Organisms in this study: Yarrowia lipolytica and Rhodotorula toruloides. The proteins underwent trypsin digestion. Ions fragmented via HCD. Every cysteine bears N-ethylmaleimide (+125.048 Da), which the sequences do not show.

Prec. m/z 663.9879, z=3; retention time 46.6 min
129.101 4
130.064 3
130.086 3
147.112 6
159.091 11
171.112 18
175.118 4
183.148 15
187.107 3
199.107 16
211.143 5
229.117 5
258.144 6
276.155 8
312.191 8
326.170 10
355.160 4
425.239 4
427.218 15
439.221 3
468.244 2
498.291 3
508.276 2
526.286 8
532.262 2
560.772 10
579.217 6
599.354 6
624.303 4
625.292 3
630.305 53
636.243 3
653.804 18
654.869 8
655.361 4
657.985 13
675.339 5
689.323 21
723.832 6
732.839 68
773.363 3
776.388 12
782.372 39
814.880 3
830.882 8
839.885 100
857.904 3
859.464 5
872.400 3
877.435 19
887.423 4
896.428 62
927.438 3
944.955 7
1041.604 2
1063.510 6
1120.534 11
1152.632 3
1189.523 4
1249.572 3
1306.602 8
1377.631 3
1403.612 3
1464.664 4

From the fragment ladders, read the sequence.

The neutral mass calculated from the precursor m/z 663.9879 and charge 3+ is 1988.942 Da.

y ladder, read from the C-terminal end, beginning with water plus a proton (19.018):
y1 147.112: +128.094 = K
y2 276.155: +129.043 = E
y? 675.339: +399.184 = a gap, not read here
y? 776.388: +101.049 = T
y? 877.435: +101.047 = T
y? 1063.510: +186.075 = W
y? 1120.534: +57.024 = G
y? 1249.572: +129.038 = E
y? 1306.602: +57.030 = G
y? 1377.631: +71.029 = A
y? 1464.664: +87.033 = S
Subtracting the last y ion from MH+: 525.29 = a gap, not read here

With a proton (1.007) as the starting point, the b ladder from the N-terminus reads:
b2 199.107: +198.100 = a mass that would fit P + T
b3 312.191: +113.084 = L/I
b4 427.218: +115.027 = D
b5 526.286: +99.068 = V
b? 927.438: +401.152 = a gap, not read here

These steps get as far as <gap 198.100>LDVSAGEGWTT<gap 399.184>EK, leaving the gaps open. L stands for leucine or isoleucine, which have the same mass.

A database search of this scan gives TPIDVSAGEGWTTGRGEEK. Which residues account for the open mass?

- TP: calculated 198.100, observed 198.100
- GRGE: calculated 399.187, observed 399.184
Total: 1988.944 Da calculated, 1988.942 Da from the precursor.

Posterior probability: 0.99
What each peak is:
- y1-H2O, 129.101
- y1-NH3, 130.086
- y1, 147.112
- imm. W, 159.091
- a2, 171.112
- internal PI-CO, 183.148
- internal VS, 187.107
- b2, 199.107
- internal PI, 211.143
- internal ID, 229.117
- y2-H2O, 258.144
- y2, 276.155
- b3, 312.191
- internal PID, 326.170
- internal PIDV, 425.239
- b4, 427.218
- y8 2+, 439.221
- a5, 498.291
- b5-H2O, 508.276
- b5, 526.286
- y9 2+, 532.262
- y10 2+, 560.772
- y11 2+, 625.292
- y18 3+, 630.305
- y12 2+, 653.804
- precursor-H2O 3+, 657.985
- y6, 675.339
- y13 2+, 689.323
- y14-H2O 2+, 723.832
- y14 2+, 732.839
- y15-H2O 2+, 773.363
- y7, 776.388
- y15 2+, 782.372
- y16-H2O 2+, 830.882
- y16 2+, 839.885
- b17 2+, 857.904
- y8, 877.435
- y17-H2O 2+, 887.423
- y17 2+, 896.428
- b10, 927.438
- y18 2+, 944.955
- y9, 1063.510
- y10, 1120.534
- y11, 1249.572
- y12, 1306.602
- y13, 1377.631
- y14, 1464.664